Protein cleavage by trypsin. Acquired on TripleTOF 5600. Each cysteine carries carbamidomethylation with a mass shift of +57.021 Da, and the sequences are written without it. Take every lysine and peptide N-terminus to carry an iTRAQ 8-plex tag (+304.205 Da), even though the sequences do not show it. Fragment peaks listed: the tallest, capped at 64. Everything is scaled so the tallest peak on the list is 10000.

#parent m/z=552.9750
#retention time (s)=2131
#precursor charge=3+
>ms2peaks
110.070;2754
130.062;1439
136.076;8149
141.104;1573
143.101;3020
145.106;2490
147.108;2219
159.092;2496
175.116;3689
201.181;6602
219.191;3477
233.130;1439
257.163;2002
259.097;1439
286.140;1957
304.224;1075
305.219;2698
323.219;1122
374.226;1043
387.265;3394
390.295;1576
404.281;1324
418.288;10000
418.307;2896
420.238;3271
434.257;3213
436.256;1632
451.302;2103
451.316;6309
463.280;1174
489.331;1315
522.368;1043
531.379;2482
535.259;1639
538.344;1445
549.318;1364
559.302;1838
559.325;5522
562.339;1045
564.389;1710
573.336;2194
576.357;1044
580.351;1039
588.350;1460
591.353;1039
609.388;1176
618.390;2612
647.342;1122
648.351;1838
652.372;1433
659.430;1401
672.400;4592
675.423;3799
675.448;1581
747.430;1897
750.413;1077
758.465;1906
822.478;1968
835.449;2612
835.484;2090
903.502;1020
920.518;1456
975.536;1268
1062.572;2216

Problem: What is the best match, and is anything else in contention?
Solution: LISGM(+15.99)YLGDIVR (0.95)

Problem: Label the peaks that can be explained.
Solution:
imm Y	136.076
y1	175.116
y2-NH3	257.163
internal LGD	286.140
y3	387.265
a1	390.295
b2	531.379
y5	559.325
y6	672.400
b4	675.423
b5-CH4SO	758.465
b5	822.478
y7	835.484

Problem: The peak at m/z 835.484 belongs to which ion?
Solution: mz=835.484; ion=y7; description=the last 7 residues (YLGDIVR), charge 1+

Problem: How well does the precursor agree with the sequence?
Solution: Theoretical m/z 552.9814; mass error -11.6 ppm.